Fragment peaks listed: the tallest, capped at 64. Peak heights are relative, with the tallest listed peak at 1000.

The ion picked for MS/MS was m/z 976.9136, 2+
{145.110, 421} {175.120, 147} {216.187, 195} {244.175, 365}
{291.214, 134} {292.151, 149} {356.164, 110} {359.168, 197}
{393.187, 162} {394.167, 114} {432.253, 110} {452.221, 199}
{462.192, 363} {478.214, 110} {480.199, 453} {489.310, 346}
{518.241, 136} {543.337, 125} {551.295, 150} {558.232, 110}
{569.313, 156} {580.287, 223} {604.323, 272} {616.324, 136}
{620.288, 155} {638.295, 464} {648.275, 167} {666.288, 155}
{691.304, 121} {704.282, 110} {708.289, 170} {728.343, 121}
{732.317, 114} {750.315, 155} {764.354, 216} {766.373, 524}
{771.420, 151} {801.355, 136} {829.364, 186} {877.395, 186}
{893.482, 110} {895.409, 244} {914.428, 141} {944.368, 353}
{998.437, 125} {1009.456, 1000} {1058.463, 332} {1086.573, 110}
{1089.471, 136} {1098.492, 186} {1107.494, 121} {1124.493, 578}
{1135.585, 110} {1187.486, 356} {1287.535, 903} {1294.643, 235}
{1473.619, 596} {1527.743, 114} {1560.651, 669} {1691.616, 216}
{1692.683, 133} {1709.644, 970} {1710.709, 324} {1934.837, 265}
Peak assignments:
175.120: y1
580.287: y5
766.373: y6
895.409: y7
1009.456: y8
1124.493: y9
1287.535: y10
1473.619: y11
1560.651: y12
1709.644: y13
244.175: b1
480.199: b3
666.288: b4
829.364: b5
944.368: b6
359.168: y3-NH3
877.395: y7-H2O
1691.616: y13-H2O
462.192: b3-H2O
648.275: b4-H2O
638.295: a4
801.355: a5
145.110: tag ion
Assignment: [iTRAQ4plex]-VC[Methylthio]SWYDNEWGFSNR
Estimated confidence: confident, 99%
Modifications: an iTRAQ 4-plex tag on the N-terminus and methylthio (MMTS) blocking on C2
Chemical formula: C84[13C]3H117N22[15N]O25S2
Precursor error: +1.2 ppm
Share of listed intensity explained: 58%
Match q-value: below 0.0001
Neutral mass: 1951.813 Da
Stretches of unproven order: G10-N13

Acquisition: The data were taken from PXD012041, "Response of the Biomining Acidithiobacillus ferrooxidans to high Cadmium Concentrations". The biological source of the sample is Acidithiobacillus ferrooxidans ATCC 53993. Sample details: strain: ATCC 53993; material: cells; itraq mix: control (114), adapted to 100 mM CdSO4 (115), 60 min shock in 75 mM CdSO4 (116). Digested with trypsin. Note that the instrument was TripleTOF 5600.